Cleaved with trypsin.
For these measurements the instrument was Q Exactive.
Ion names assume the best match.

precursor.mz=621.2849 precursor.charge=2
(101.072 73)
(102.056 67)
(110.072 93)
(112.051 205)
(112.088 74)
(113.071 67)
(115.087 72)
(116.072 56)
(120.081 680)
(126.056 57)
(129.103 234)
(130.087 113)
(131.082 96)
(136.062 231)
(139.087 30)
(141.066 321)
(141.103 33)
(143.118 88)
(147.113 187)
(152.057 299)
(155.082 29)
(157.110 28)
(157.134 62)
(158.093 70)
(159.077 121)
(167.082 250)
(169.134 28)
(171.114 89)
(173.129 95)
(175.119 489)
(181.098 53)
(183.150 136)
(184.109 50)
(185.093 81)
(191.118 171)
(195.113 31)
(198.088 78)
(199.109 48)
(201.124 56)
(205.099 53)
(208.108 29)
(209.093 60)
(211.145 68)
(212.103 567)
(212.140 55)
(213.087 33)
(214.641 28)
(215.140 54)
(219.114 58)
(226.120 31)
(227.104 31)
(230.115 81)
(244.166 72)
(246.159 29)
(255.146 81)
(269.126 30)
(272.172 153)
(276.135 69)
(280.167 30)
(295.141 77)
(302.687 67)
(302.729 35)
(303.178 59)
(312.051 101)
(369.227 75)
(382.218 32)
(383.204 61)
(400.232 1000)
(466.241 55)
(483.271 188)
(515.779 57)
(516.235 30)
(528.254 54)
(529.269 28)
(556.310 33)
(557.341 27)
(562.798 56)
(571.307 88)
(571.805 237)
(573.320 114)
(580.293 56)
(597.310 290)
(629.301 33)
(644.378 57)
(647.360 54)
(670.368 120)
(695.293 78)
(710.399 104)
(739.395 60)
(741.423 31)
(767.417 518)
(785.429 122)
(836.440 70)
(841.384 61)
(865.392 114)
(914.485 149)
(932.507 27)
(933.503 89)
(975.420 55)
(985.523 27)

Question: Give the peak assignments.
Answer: 175.119 y1, 246.159 y2, 303.178 y3, 400.232 y4, 695.293 y6, 865.392 y8, 159.077 b2, 230.115 b3, 157.110 y1-18, 158.093 y1-17, 382.218 y4-18, 383.204 y4-17, 483.271 y5-98, 597.310 y6-98, 710.399 y7-98, 767.417 y8-98, 914.485 y9-98, 985.523 y10-98, 141.066 b2-18, 212.103 b3-18, 529.269 b6-18, 131.082 a2, 143.118 internal GL-28, 155.082 internal PG, 171.114 internal GL, 191.118 internal AF-28, 205.099 internal FG, 219.114 internal AF, 226.120 internal PGA, 276.135 internal AFG, 112.088 Imm-R-17, 120.081 Imm-F

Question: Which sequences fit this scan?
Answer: GTAFGLNT(ph)PGAR
How sure: 99%
Other contenders: none

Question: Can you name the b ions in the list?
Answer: b2 and b3.